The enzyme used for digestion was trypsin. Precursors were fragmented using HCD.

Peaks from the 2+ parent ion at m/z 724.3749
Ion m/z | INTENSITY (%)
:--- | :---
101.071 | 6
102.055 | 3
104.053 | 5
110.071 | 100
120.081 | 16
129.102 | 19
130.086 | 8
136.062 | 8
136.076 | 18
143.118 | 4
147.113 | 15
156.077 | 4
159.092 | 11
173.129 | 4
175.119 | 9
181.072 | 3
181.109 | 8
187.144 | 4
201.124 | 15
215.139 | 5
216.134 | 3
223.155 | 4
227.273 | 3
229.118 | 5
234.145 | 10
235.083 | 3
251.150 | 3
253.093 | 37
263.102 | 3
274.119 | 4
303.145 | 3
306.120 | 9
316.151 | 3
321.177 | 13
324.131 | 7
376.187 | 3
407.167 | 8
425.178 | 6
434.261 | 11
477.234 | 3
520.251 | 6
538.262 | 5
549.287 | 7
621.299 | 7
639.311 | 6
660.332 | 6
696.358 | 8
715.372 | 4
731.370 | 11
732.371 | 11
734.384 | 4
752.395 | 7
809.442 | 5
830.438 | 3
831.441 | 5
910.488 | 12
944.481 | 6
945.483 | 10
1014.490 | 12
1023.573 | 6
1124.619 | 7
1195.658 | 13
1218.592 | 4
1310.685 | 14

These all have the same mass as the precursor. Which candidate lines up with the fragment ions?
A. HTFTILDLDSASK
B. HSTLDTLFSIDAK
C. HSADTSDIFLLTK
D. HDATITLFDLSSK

Answer: D
Matching the b and y ions to the spectrum gives 3 for A, 2 for B, 2 for C and 19 for D.

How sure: secure
Peak assignments: immonium H at 110.071, immonium F at 120.081, y1-H2O at 129.102, y1-NH3 at 130.086, y1 at 147.113, int(LS-CO) at 173.129, int(TI-CO) at 187.144, int(LS) at 201.124, int(TI) at 215.139, y2-H2O at 216.134, int(DL) at 229.118, y2 at 234.145, b2-H2O at 235.083, b2 at 253.093, int(FD) at 263.102, b3-H2O at 306.120, int(DLS) at 316.151, y3 at 321.177, b3 at 324.131, int(LFD) at 376.187, b4-H2O at 407.167, b4 at 425.178, y4 at 434.261, int(TLFD) at 477.234, b5-H2O at 520.251, b5 at 538.262, y5 at 549.287, b6-H2O at 621.299, b6 at 639.311, y6 at 696.358, precursor-H2O 2+ at 715.372, b7-H2O at 734.384, b7 at 752.395, y7 at 809.442, y8 at 910.488, b9 at 1014.490, y9 at 1023.573, y10 at 1124.619, y11 at 1195.658, y12 at 1310.685